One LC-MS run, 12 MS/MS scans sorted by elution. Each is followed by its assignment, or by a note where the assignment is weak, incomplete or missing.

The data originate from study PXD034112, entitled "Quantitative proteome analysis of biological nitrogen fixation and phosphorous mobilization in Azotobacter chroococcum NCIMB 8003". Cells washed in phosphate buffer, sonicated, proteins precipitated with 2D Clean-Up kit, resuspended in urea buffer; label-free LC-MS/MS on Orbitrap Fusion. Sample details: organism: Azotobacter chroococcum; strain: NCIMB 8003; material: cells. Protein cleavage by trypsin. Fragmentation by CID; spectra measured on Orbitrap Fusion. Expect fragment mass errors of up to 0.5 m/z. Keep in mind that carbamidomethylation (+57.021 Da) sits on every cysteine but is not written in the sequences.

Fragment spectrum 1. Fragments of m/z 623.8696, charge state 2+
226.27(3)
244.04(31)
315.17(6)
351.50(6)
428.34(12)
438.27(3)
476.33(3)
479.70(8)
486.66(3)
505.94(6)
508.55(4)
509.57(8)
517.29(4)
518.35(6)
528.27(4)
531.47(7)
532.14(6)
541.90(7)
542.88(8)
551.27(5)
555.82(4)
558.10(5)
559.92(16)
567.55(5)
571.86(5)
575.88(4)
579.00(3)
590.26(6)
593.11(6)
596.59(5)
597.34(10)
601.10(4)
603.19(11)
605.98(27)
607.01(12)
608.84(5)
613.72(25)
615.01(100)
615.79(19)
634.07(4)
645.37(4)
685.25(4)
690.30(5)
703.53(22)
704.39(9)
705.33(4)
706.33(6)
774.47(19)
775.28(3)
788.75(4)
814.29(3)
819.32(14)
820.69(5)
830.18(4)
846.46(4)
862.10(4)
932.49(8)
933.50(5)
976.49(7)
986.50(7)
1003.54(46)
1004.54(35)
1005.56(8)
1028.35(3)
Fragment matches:
  244.04 y2
  315.17 y3
  428.34 y4
  1004.54 y8
  690.30 b5
  819.32 b6
  932.49 b7
  1003.54 b8
  615.01 prec-18(2+)
  933.50 b7 isotope
  1005.56 y8 isotope
Proposed peptide: EIYRKEIAPK (confidence 0.90)
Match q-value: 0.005; Order not fixed by the main ion series: E1-I2, Y3-K5, P9-K10

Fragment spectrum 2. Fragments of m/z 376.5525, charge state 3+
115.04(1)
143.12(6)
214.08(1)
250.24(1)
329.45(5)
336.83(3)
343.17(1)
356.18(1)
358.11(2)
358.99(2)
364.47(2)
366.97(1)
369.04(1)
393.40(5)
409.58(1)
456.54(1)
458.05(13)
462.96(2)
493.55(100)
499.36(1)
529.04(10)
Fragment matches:
  336.83 y5(2+)
  393.40 y6(2+)
  458.05 y7(2+)
  493.55 y8(2+)
  329.45 y8(3+)
  529.04 y9(2+)
  143.12 b2
Proposed peptide: AAAELQNVRR (confidence 0.95)
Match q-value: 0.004; Order not fixed by the main ion series: Q6-R10

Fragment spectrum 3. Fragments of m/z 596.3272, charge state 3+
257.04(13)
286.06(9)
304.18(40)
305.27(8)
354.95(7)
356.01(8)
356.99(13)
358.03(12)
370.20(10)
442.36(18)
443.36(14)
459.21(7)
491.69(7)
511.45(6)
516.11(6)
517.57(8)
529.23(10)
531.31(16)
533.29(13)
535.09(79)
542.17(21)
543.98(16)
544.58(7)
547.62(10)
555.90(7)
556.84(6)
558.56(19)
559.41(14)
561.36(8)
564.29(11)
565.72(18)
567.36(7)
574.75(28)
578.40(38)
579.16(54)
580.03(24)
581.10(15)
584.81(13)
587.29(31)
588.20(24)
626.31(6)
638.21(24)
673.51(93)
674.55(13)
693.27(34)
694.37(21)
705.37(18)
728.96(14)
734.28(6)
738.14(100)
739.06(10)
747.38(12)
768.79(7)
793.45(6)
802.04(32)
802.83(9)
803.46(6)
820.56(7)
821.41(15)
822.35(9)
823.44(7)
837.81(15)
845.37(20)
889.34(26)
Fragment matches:
  304.18 y2
  705.37 y6
  820.56 y7
  517.57 y9(2+)
  638.21 y11(2+)
  673.51 y12(2+)
  738.14 y13(2+)
  802.04 y14(2+)
  535.09 y14(3+)
  837.81 y15(2+)
  442.36 b4
  626.31 b6
  542.17 b10(2+)
  286.06 y2-18
  459.21 y4-17
  803.46 y7-17
Proposed peptide: LAKEALQRGDTQTAER (confidence 0.98)
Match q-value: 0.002; Order not fixed by the main ion series: R8-G9, T11-A14, E15-R16

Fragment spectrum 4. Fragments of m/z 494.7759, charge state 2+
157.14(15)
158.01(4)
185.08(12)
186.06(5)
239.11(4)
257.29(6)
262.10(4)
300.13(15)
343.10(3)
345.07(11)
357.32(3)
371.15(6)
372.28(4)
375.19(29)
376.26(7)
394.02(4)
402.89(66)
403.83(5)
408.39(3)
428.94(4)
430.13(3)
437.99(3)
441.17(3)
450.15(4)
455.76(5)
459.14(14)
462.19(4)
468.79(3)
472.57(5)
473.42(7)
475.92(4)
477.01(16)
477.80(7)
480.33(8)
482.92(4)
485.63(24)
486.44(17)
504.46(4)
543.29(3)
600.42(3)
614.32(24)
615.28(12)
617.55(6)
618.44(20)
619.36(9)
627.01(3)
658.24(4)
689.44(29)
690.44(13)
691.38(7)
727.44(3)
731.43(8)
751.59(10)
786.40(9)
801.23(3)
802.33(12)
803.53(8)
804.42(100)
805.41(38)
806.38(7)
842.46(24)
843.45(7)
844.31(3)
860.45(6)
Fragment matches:
  262.10 y2
  375.19 y3
  618.44 y5
  689.44 y6
  804.42 y7
  402.89 y7(2+)
  185.08 b2
  300.13 b3
  371.15 b4
  614.32 b6
  727.44 b7
  842.46 b8
  600.42 y5-18
  786.40 y7-18
  157.14 a2
  485.63 prec-18(2+)
  376.26 y3 isotope
  615.28 b6 isotope
  619.36 y5 isotope
  690.44 y6 isotope
  805.41 y7 isotope
  843.45 b8 isotope
Proposed peptide: AIDAKDLDK (confidence 0.95)
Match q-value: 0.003; Order not fixed by the main ion series: A1-I2, K5-D6

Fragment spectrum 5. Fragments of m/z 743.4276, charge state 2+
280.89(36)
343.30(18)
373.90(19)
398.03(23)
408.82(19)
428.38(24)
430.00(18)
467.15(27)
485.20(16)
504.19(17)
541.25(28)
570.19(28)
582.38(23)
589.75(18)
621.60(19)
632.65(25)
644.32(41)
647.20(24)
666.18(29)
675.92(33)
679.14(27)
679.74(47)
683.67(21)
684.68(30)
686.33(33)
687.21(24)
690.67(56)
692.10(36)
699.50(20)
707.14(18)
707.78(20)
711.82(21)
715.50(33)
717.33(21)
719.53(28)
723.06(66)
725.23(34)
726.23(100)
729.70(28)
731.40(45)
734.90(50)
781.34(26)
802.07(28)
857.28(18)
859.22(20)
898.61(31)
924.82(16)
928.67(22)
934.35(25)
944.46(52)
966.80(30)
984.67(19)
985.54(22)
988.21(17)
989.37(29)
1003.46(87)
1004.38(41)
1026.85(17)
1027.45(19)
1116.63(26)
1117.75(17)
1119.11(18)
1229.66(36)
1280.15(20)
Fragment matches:
  859.22 y7
  1003.46 y9
  1116.63 y10
  1229.66 y11
  679.74 y12(2+)
  485.20 y4-18
  985.54 y9-18
  1004.38 y9 isotope
  1117.75 y10 isotope
Proposed peptide: KQLLGSNELEVQK (confidence 0.60)

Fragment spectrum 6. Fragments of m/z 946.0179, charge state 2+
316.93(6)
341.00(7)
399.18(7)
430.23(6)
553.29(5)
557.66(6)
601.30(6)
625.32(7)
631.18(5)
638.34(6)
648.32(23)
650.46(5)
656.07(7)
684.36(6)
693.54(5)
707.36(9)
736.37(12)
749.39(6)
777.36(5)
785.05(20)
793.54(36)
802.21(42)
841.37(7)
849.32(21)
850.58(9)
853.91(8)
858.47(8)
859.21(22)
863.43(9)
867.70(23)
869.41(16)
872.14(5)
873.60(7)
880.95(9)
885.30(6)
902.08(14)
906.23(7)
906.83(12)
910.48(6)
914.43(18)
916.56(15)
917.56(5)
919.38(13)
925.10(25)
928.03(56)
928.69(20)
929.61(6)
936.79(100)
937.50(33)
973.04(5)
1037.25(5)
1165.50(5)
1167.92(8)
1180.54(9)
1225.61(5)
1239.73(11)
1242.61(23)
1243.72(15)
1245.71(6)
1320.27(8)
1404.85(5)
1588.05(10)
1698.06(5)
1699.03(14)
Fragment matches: no assignments
Proposed peptide: none found

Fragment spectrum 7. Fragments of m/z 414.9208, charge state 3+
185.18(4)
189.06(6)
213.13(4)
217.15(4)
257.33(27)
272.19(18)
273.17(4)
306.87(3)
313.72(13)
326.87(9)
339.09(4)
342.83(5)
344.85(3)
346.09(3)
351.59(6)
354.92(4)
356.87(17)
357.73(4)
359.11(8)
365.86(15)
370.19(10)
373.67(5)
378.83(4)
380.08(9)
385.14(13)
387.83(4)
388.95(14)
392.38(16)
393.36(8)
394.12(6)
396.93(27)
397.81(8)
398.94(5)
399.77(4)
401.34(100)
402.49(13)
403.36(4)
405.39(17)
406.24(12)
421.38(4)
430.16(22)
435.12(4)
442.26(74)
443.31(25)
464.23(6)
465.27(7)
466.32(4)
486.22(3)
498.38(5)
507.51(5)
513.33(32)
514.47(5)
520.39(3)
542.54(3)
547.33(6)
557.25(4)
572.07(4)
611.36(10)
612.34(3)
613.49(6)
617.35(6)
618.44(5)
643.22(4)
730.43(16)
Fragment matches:
  272.19 y2
  385.14 y3
  442.26 y4
  513.33 y5
  257.33 y5(2+)
  313.72 y6(2+)
  617.35 b5
  730.43 b6
  365.86 b6(2+)
  401.34 b7(2+)
  430.16 b8(2+)
  356.87 b6-18(2+)
  392.38 b7-18(2+)
  443.31 y4 isotope
  514.47 y5 isotope
Proposed peptide: YRVPTIAGLPR (confidence 0.75)

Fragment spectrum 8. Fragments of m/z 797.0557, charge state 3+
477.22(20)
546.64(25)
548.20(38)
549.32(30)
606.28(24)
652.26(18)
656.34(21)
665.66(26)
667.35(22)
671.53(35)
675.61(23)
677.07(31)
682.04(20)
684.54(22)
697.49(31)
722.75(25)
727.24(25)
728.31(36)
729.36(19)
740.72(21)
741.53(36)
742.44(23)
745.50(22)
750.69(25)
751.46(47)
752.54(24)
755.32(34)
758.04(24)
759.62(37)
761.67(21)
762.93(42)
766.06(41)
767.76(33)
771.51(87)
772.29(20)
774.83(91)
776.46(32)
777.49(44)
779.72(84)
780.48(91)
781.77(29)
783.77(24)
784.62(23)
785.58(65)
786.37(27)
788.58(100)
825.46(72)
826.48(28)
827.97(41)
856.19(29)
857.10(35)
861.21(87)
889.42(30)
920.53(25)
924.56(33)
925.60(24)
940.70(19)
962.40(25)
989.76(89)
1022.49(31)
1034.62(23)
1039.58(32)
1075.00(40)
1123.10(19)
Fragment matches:
  477.22 y4
  548.20 y5
  776.46 y7
  1034.62 y9
  861.21 y15(2+)
  989.76 y17(2+)
  825.46 b8
  924.56 b9
  652.26 b6-17
  826.48 b8 isotope
  925.60 b9 isotope
Proposed peptide: QLAVEQGVVDRCEEDLAAACR (confidence 0.35)

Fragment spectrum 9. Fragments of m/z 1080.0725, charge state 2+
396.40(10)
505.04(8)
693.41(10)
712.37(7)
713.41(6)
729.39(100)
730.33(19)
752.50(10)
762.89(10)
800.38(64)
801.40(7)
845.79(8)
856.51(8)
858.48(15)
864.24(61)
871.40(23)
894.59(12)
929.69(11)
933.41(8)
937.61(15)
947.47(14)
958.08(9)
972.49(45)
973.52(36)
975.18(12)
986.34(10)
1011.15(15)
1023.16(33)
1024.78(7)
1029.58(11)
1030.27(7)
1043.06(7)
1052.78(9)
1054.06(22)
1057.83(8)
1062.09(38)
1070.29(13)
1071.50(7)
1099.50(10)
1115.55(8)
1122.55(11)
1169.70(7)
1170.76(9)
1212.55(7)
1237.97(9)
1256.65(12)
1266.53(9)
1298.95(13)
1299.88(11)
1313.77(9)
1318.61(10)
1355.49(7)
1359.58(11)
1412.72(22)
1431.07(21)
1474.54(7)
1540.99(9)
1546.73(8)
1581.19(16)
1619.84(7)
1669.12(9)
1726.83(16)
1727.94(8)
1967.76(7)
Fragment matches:
  729.39 y6
  800.38 y7
  871.40 y8
  972.49 y9
  1256.65 y12
  1313.77 y13
  1726.83 y17
  864.24 y17(2+)
  937.61 y18(2+)
  1359.58 b14
  762.89 y15-18(2+)
  1169.70 b12-18
  1412.72 b15-18
  730.33 y6 isotope
  801.40 y7 isotope
  1727.94 y17 isotope
Proposed peptide: LTAFPSTQGNAVTAAPEQSLR (confidence 0.99)
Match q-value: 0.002; Order not fixed by the main ion series: L1-A3, P5-Q8, N10-V12, P16-R21

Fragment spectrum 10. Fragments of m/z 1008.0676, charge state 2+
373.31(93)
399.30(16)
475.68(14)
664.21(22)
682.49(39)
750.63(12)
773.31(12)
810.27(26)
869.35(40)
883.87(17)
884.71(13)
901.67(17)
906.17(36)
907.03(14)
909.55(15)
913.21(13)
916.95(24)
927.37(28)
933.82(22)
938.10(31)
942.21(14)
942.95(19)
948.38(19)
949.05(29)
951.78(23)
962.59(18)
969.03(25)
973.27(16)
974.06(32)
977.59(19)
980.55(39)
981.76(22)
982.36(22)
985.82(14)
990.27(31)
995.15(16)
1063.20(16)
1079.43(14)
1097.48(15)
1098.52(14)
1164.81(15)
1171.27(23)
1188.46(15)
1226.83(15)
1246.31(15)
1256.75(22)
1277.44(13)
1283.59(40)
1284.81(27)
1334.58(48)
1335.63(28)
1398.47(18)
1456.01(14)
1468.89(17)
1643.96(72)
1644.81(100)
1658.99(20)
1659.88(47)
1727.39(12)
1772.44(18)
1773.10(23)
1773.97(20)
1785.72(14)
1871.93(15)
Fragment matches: no assignments
Proposed peptide: unassigned

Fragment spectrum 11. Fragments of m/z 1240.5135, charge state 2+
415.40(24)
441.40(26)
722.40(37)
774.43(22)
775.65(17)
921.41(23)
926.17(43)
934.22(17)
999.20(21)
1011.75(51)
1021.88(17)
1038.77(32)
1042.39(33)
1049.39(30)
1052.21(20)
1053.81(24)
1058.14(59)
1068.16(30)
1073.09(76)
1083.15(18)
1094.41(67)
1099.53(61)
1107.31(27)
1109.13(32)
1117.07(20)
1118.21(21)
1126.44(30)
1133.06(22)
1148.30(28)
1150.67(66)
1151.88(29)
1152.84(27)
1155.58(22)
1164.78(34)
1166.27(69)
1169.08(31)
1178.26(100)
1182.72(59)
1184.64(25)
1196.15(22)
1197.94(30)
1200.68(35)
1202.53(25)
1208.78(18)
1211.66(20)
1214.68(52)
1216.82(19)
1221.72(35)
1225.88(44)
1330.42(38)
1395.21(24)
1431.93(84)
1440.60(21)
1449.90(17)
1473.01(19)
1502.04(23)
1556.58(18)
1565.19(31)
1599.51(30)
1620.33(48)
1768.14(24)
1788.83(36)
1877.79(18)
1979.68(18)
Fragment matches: no assignments
Proposed peptide: no peptide assigned

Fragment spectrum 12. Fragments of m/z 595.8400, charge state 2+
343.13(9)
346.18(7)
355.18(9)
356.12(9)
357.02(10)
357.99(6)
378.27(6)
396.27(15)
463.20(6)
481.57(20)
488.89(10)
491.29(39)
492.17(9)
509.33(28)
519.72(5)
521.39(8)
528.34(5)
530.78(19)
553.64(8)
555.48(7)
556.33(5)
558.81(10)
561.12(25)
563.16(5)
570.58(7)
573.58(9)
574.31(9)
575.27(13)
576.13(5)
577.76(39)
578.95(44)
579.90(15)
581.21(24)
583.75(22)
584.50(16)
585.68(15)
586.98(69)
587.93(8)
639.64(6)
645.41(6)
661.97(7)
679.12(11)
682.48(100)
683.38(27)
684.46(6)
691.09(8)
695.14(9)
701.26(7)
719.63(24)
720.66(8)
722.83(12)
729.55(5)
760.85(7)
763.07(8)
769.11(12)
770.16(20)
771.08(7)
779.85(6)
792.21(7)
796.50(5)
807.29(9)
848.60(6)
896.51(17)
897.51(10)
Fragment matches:
  343.13 y3
  682.48 y6
  896.51 y8
  396.27 b3
  509.33 b4
  848.60 b7
  378.27 b3-18
  491.29 b4-18
  586.98 prec-18(2+)
  492.17 b4-18 isotope
  683.38 y6 isotope
  897.51 y8 isotope
Proposed peptide: FFTLPEIPAR (confidence 0.60)